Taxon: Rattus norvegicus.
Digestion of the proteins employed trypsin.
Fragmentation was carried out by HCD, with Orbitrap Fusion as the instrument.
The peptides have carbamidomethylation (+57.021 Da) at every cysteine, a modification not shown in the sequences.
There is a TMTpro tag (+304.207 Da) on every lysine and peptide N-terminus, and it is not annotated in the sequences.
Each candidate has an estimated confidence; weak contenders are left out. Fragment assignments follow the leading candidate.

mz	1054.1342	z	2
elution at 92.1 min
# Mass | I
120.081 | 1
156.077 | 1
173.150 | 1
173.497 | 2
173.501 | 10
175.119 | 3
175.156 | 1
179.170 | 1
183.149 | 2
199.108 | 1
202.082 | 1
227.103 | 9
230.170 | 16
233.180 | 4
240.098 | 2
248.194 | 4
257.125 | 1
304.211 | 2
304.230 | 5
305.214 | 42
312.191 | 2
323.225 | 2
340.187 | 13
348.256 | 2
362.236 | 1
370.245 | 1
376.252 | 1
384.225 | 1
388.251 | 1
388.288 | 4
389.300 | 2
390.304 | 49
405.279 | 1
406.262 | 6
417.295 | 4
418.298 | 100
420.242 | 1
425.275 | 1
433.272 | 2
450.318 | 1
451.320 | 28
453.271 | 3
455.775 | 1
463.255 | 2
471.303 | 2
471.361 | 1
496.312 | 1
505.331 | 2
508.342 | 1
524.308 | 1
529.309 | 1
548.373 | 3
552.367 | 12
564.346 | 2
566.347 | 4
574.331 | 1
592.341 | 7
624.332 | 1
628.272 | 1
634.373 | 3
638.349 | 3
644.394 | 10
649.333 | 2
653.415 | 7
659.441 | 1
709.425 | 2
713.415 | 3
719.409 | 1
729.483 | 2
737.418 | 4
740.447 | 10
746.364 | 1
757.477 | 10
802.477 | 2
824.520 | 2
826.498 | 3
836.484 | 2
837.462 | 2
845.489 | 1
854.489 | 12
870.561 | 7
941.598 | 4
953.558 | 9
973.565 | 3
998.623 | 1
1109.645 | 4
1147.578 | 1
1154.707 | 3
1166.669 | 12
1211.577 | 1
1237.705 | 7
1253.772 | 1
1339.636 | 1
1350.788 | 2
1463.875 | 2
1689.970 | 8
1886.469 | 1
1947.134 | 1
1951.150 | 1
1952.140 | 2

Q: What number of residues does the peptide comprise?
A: The peptide has 15 residues.

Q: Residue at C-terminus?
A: Lysine (K).

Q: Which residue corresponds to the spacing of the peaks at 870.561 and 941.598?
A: The separation is 71.037, consistent with alanine (A) at residue mass 71.037.

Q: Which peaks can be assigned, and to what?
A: 451.32 y(1) +K, 552.37 y(2) +T, 653.42 y(3) +T, 740.45 y(4) +S, 854.49 y(5) +N, 953.56 y(6) +V, 1109.65 y(8) +GV, 1166.67 y(9) +G, 1237.71 y(10) +A, 1350.79 y(11) +L, 1463.88 y(12) +L, 1689.97 y(14) +PE, 845.49 y(14)(2+), 418.30 b(1) +I, 644.39 b(3) +PE, 757.48 b(4) +L, 870.56 b(5) +L, 941.60 b(6) +A, 998.62 b(7) +G, 1154.71 b(9) +GV, 1253.77 b(10) +V, 836.48 y(5)-H2O, 837.46 y(5)-NH3, 390.30 a(1), 729.48 a(4), 199.11 internal-PE-CO, 202.08 internal-NS, 227.10 internal-PE, 340.19 internal-PEL, 453.27 internal-PELL, 524.31 internal-PELLA, 305.21 cleaved tag

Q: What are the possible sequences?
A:
* IPELLAGGVVNSTTK, very strong

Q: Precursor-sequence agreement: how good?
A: Referenced to the computed m/z of 1054.1346, the error is -0.3 ppm.

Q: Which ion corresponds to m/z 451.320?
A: The ion y(1) gives the peak at m/z 451.320; it corresponds to the last residue (K), charge 1+.